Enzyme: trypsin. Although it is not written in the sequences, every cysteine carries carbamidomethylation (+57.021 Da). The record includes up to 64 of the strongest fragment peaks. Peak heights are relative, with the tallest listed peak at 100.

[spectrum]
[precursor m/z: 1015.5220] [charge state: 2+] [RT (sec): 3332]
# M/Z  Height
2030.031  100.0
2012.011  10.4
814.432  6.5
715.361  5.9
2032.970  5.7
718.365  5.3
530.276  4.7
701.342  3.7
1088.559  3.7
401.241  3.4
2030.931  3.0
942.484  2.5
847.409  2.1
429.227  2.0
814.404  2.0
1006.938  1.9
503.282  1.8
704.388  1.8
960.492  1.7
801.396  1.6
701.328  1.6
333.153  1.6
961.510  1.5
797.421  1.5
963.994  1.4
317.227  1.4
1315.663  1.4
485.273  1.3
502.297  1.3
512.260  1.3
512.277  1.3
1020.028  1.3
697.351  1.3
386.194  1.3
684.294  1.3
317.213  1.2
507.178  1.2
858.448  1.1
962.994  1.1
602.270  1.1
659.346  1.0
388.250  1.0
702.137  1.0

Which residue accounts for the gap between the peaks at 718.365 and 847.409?
Delta = 129.044; match: glutamate (E) (residue mass 129.043).

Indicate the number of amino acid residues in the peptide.
Peptide length = 19 residues.

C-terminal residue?
It is lysine (K).

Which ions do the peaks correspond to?
y3 +GLK 317.213
y4 +A 388.250
y5 +N 502.297
y7 +SE 718.365
y8 +E 847.409
y9 +L 960.492
y10 +Q 1088.559
y12 +VQ 1315.663
y15(2+) +TGQ 801.396
b4 429.227
b5 +T 530.276
b7 +GQ 715.361
b8 +V 814.432
b9 +Q 942.484
y5-NH3 485.273
y7-NH3 701.342
b5-H2O 512.277
b7-H2O 697.351
precursor 2030.031

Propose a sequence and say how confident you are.
1. ISDLTGQVQQLESENAGLK	very high

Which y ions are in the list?
y3, y4, y5, y7, y8, y9, y10, y12 and y15.

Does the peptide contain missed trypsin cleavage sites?
Zero missed sites.

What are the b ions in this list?
b4, b5, b7, b8 and b9.

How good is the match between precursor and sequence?
The calculated value is m/z 1015.5237, and the resulting error is -1.6 ppm.